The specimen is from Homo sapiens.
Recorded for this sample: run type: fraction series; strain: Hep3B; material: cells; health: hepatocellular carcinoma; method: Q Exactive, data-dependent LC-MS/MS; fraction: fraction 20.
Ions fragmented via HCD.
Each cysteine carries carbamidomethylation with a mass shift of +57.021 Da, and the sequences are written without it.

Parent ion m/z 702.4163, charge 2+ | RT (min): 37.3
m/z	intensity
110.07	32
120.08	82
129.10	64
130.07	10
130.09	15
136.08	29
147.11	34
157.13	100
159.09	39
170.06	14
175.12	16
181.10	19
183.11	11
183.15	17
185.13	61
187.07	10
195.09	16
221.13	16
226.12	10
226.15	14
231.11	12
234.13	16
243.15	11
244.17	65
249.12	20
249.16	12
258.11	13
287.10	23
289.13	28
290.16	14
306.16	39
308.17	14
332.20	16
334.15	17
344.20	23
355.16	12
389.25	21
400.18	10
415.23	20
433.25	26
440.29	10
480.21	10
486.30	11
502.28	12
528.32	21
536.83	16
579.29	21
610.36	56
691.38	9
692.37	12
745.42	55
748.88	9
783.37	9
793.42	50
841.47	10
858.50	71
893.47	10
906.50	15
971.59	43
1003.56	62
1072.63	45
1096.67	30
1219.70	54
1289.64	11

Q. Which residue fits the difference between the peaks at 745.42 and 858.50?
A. Taking the difference yields 113.08, in agreement with leucine or isoleucine (L/I), residue mass 113.08.

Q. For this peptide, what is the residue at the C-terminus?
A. The residue is lysine (K).

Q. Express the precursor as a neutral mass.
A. 1402.818 Da, i.e. (m/z − 1.00728) × 2.

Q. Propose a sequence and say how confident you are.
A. AIFTLINEINKK
Estimated probability: 99%

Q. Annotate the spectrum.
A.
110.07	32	n/a
120.08	82	imm. F
129.10	64	y(1)-H2O+
130.07	10	n/a
130.09	15	y(1)-NH3+
136.08	29	n/a
147.11	34	y(1)+
157.13	100	a(2)+
159.09	39	n/a
170.06	14	n/a
175.12	16	n/a
181.10	19	n/a
183.11	11	n/a
183.15	17	n/a
185.13	61	b(2)+
187.07	10	n/a
195.09	16	n/a
221.13	16	int(FT-CO)
226.12	10	n/a
226.15	14	n/a
231.11	12	int(FT-H2O)
234.13	16	n/a
243.15	11	int(NK)
244.17	65	n/a
249.12	20	int(FT)
249.16	12	n/a
258.11	13	n/a
287.10	23	n/a
289.13	28	n/a
290.16	14	n/a
306.16	39	n/a
308.17	14	n/a
332.20	16	b(3)+
334.15	17	n/a
344.20	23	n/a
355.16	12	n/a
389.25	21	y(3)+
400.18	10	n/a
415.23	20	b(4)-H2O+
433.25	26	b(4)+
440.29	10	n/a
480.21	10	n/a
486.30	11	y(8)++
502.28	12	n/a
528.32	21	b(5)-H2O+
536.83	16	y(9)++
579.29	21	n/a
610.36	56	y(10)++
691.38	9	n/a
692.37	12	n/a
745.42	55	y(6)+
748.88	9	n/a
783.37	9	n/a
793.42	50	n/a
841.47	10	n/a
858.50	71	y(7)+
893.47	10	n/a
906.50	15	n/a
971.59	43	y(8)+
1003.56	62	n/a
1072.63	45	y(9)+
1096.67	30	n/a
1219.70	54	y(10)+
1289.64	11	n/a